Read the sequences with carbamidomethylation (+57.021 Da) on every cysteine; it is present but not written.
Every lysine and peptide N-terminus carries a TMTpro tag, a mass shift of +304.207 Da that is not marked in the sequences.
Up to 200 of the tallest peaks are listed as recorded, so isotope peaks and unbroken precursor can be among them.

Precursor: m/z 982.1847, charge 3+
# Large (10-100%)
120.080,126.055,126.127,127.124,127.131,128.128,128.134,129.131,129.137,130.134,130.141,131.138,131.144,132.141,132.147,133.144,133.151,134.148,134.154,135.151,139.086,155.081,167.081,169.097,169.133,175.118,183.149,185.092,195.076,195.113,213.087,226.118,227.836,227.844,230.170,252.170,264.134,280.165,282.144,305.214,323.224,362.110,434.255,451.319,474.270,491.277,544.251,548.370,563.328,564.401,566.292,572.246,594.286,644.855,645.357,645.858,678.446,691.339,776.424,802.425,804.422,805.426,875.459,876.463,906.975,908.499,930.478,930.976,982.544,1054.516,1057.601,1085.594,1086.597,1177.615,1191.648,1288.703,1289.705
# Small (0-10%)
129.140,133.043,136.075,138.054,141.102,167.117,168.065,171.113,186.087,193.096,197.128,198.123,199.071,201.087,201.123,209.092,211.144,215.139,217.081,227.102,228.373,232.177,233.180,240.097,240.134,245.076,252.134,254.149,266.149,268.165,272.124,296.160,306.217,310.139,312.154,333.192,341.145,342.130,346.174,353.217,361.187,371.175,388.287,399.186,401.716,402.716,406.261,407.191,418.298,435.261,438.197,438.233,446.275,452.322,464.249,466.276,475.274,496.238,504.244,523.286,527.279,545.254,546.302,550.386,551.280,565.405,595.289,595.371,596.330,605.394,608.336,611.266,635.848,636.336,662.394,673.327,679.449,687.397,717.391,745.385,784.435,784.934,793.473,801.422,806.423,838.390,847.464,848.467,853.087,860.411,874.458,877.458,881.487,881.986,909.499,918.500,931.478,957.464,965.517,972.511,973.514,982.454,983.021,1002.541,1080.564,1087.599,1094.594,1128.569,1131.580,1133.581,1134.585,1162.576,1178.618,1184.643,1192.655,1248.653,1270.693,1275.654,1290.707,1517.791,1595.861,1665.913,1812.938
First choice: ECPLAPLPPS[Phospho]PLPPSVDDNLK
Assignment confidence: confident
Lower-ranked matches: none
Modified residues: phosphorylation on S10; Calculated monoisotopic mass: 2943.5314 Da; Intensity explained: 69%; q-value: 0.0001; Precursor neutral mass: 2943.532 Da
Ions assigned: reporter = 126.127; reporter = 127.124; reporter = 127.131; reporter = 128.128; reporter = 128.134; reporter = 129.131; reporter = 129.137; reporter = 129.140; reporter = 130.134; reporter = 130.141; reporter = 131.138; reporter = 131.144; reporter = 132.141; reporter = 132.147; immonium C(cam) = 133.043; reporter = 133.144; reporter = 133.151; reporter = 134.148; reporter = 134.154; reporter = 135.151; PPS-H2O internal = 264.134; PPS internal = 282.144; whole tag = 305.214; whole tag isotope = 306.217; PPS[Phospho] internal = 362.110; CPL internal = 371.175; PSVD internal = 399.186; a1 = 406.261; b1 = 434.255; b1 isotope = 435.261; y1 = 451.319; y1 isotope = 452.322; PPSVD internal = 496.238; y2 = 564.401; y2 isotope = 565.405; a2 = 566.292; PLPPS[Phospho] internal = 572.246; b2 = 594.286; b2 isotope = 595.289; y8 2+ = 596.330; PPSVDD internal = 611.266; y9-H2O 2+ = 635.848; y9-NH3 2+ = 636.336; y9 2+ = 644.855; y9 2+ isotope = 645.357; y9 2+ 2nd isotope = 645.858; b3-H2O = 673.327; y3 = 678.446; y3 isotope = 679.449; b3 = 691.339; a4 = 776.424; y12-H3PO4 2+ = 784.435; y12-H3PO4 2+ isotope = 784.934; y4 = 793.473; b4 = 804.422; b4 isotope = 805.426; b4 2nd isotope = 806.423; a5 = 847.464; a5 isotope = 848.467; b5 = 875.459; b5 isotope = 876.463; b5 2nd isotope = 877.458; y14-H3PO4 2+ = 881.487; y14-H3PO4 2+ isotope = 881.986; y5 = 908.499; y5 isotope = 909.499; y14 2+ = 930.478; y14 2+ isotope = 930.976; y14 2+ 2nd isotope = 931.478; b6 = 972.511; b6 isotope = 973.514; a7 = 1057.601; b7 = 1085.594; b7 isotope = 1086.597; b7 2nd isotope = 1087.599; y7 = 1094.594; y8 = 1191.648; y8 isotope = 1192.655; y9-H2O = 1270.693; y9 = 1288.703; y9 isotope = 1289.705; y9 2nd isotope = 1290.707

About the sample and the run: Sample from Homo sapiens. Enzyme used for proteolysis: trypsin. Note that fragmentation was by HCD.